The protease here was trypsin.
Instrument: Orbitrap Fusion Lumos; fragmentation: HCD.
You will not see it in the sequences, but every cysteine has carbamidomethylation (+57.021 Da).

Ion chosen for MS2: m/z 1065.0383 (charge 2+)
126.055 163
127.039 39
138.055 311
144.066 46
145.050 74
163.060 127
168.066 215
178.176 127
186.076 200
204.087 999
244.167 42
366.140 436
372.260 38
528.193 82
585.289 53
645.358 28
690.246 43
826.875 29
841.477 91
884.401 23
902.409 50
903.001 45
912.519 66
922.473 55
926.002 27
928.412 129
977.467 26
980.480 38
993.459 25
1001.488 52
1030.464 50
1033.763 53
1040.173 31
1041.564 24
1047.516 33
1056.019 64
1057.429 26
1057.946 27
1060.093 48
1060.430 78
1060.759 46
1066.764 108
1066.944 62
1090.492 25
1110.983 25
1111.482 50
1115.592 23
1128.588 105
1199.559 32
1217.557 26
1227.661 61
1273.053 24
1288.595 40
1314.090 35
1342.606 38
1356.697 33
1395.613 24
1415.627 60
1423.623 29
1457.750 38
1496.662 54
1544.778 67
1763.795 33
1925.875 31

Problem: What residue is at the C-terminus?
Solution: K, lysine.

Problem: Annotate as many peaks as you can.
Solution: [(1128.588, "y11"), (841.477, "y8"), (1544.778, "y15"), (912.519, "y9"), (1056.019, "p-H2O++"), (1227.661, "y12"), (922.473, "y18++"), (585.289, "b6"), (1001.488, "b10"), (902.409, "b9"), (244.167, "y2"), (1288.595, "b13"), (372.260, "y3"), (1457.750, "y14"), (1356.697, "y13"), (1199.559, "b12-H2O"), (645.358, "y6"), (1217.557, "b12"), (1041.564, "y10"), (884.401, "b9-H2O")]

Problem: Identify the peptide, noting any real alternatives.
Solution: {"VADGQ[Deamidated]ISTEVSEAPVASDKPK": "95%"}

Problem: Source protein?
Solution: Sodium- and chloride-dependent GABA transporter 1 (Slc6a1, P31648, Mus musculus), residues 8 to 28; the same sequence is also encoded elsewhere (other genes: 1).

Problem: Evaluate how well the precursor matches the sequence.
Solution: The m/z calculates to 1065.0341, so the error is +4.0 ppm.